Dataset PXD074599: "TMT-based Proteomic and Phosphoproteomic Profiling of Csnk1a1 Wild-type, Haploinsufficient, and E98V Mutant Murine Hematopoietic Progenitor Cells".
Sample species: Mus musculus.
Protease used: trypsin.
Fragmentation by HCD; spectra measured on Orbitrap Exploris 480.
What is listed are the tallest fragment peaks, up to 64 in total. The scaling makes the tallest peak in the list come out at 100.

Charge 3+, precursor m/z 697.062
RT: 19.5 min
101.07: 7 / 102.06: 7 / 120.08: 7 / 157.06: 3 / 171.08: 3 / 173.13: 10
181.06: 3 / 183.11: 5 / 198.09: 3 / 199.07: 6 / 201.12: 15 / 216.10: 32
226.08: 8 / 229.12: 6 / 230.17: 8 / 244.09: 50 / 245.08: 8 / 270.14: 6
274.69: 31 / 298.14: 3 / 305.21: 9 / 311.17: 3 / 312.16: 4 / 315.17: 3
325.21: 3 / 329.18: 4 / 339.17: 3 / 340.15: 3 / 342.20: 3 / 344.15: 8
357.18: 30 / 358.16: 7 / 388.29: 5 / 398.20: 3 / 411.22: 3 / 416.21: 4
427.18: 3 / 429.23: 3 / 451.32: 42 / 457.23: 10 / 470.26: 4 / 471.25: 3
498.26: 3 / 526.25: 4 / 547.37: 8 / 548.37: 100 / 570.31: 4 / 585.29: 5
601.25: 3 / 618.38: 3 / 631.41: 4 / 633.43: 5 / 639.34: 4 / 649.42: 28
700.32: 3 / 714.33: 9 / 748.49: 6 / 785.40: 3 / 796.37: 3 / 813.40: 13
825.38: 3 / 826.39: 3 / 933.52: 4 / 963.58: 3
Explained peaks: 451.32: y1 +K(+304.21), 548.37: y2 +P, 274.69: y2^2+, 649.42: y3 +T, 325.21: y3^2+, 748.49: y4 +V, 963.58: y6 +SQ, 244.09: b2 +NE, 357.18: b3 +I, 470.26: b4 +L, 585.29: b5 +D, 714.33: b6 +E, 813.40: b7 +V, 631.41: y3-H2O, 226.08: b2-H2O, 339.17: b3-H2O, 340.15: b3-NH3, 796.37: b7-NH3, 216.10: a2, 329.18: a3, 785.40: a7, 173.13: int(IS-CO), 183.11: int(IS-H2O), 201.12: int(IS), 229.12: int(LD), 245.08: int(DE), 315.17: int(SQV), 342.20: int(ILD), 344.15: int(DEV), 358.16: int(LDE), 416.21: int(SLSQ), 429.23: int(EVIS), 457.23: int(LDEV), 471.25: int(EILD), 101.07: imm. Q, 102.06: imm. E, 305.21: intact tag
Assignment: NEILDEVISLSQVTPK(+304.21)
P(correct): 99%
PTMs: a TMTpro tag on K16
Formula: C86[13C]7H158N20[15N]2O31
Calculated mass: 2088.1639 Da
Explained intensity: 82%
Measured neutral mass: 2088.164 Da
Stretches of unproven order: N1-E2, I8-L10, S11-Q12